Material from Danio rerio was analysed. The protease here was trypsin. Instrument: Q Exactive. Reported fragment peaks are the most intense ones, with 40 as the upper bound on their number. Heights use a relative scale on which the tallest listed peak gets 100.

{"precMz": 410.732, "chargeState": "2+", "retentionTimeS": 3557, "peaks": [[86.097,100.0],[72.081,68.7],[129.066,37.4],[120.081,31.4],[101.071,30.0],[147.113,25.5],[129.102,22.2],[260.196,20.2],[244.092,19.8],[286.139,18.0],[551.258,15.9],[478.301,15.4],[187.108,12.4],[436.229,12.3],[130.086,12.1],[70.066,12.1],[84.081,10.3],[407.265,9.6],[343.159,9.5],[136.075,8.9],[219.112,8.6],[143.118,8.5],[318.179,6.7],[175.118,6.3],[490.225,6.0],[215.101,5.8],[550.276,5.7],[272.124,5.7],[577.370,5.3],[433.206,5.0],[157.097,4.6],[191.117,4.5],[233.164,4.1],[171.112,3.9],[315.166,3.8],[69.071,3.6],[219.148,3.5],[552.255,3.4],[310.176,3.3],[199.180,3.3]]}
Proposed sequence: AGDVAFIK (99%)
Molecular formula: C38H61N9O11; Theoretical neutral mass: 819.4491 Da; Bonds covered: 6 of 7; Source protein: Serotransferrin (tfa, B8JL43); Organism: Danio rerio; Order not fixed by the main ion series: A1-G2
Peak identities: 72.081 immonium V, 84.081 immonium K-NH3, 86.097 immonium L/I, 101.071 a2, 120.081 immonium F, 129.066 b2, 129.102 y1-H2O, 130.086 y1-NH3, 143.118 internal-VA-CO, 147.113 y1, 171.112 internal-VA, 187.108 internal-DV-CO, 191.117 internal-AF-CO, 215.101 internal-DV, 219.112 internal-AF, 244.092 b3, 260.196 y2, 272.124 internal-GDV, 286.139 internal-DVA, 315.166 a4, 318.179 internal-VAF, 343.159 b4, 407.265 y3, 433.206 internal-DVAF, 478.301 y4, 577.370 y5